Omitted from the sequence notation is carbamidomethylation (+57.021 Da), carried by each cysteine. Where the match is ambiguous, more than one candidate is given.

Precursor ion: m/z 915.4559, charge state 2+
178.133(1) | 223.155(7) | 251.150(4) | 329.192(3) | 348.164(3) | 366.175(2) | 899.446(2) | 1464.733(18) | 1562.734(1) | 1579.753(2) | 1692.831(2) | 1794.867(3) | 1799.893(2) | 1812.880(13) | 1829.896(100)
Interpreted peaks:
329.19  y3+
1464.73  y14+
1579.75  y15+
1692.83  y16+
251.15  b2+
366.18  b3+
899.45  y9-NH3+
1562.73  y15-NH3+
348.16  b3-H2O+
223.16  a2+
1829.90  parent+
Proposed peptide: HIDFSLNSPYGGGRPGR [90%]
Chemical formula: C80H120N26O24
Theoretical neutral mass: 1828.8969 Da
Precursor error: +0.2 ppm
Intensity explained: 88%
Backbone bonds with an ion: 4 of 16
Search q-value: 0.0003
Precursor neutral mass: 1828.897 Da

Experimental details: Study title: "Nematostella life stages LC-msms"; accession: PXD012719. The sample is from Nematostella vectensis. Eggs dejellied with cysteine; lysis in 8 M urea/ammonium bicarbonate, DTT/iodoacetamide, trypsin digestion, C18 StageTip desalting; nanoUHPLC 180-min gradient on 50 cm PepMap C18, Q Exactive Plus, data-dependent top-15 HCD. The proteins had been digested by trypsin. Fragment peaks have been charge-reduced to 1+ wherever their charge could be determined.